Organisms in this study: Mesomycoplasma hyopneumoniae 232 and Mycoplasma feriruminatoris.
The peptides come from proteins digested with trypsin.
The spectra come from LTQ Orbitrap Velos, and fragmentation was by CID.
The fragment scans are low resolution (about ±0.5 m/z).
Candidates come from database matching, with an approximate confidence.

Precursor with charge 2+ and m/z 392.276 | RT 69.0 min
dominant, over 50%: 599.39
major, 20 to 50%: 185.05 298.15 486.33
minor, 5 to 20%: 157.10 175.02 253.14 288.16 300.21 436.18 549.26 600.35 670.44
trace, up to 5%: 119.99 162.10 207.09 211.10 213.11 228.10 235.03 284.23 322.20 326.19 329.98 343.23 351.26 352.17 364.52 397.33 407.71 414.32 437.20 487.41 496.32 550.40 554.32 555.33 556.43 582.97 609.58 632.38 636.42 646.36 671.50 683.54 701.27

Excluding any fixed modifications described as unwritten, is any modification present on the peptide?
Modifications to report: none.

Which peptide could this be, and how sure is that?
IALVVLR [almost certain]

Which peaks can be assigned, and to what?
157.10 a2 or y1-H2O
175.02 y1
185.05 b2
288.16 y2
298.15 b3
300.21 y5(2+)
486.33 y4
487.41 y4+i
496.32 b5
599.39 y5
600.35 y5+i
670.44 y6
671.50 y6+i

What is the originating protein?
ABC transporter ATP binding protein (mhp611, Q5ZZU6, Mesomycoplasma hyopneumoniae), residues 384 to 390.

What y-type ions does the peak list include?
y1, y2, y4, y5 and y6.